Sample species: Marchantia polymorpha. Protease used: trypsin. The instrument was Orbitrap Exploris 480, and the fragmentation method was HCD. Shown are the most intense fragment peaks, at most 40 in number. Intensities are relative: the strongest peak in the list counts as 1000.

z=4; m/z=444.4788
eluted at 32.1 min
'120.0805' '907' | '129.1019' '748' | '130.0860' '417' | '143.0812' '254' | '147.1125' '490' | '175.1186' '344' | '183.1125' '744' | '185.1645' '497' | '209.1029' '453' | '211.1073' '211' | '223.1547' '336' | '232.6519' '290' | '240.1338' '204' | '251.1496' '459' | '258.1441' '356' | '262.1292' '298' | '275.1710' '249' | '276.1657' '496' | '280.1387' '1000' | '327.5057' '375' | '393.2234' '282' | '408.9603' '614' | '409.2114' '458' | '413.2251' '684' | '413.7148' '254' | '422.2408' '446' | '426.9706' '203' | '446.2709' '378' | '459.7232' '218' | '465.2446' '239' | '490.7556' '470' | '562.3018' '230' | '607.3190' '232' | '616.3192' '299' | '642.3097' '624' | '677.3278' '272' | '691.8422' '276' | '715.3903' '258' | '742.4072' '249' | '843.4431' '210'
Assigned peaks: 147.1125 (y1 +K); 275.1710 (y2 +Q); 422.2408 (y3 +F); 616.3192 (y5 +GH); 715.3903 (y6 +V); 843.4431 (y7 +Q); 490.7556 (y8^2 +H); 327.5057 (y8^3); 642.3097 (y11^2 +DST); 691.8422 (y12^2 +V); 408.9603 (y14^4 +HL); 143.0812 (b2 +AA); 280.1387 (b3 +H); 393.2234 (b4 +L); 607.3190 (b6 +VD); 129.1019 (y1-H2O); 130.0860 (y1-NH3); 258.1441 (y2-NH3); 413.7148 (y7-NH3^2); 262.1292 (b3-H2O); 209.1029 (int. AH); 223.1547 (int. HL-CO); 251.1496 (int. HL); 465.2446 (int. HLVD); 120.0805 (imm. F); 409.2114 (y14^4+i)
Best match: AAHLVDSTHQVGHFQK
Certainty: confident
PTMs: none
Theoretical neutral mass: 1773.8911 Da
Matched intensity: 69%
Bonds covered: 12 of 15
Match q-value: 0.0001
Measured neutral mass: 1773.886 Da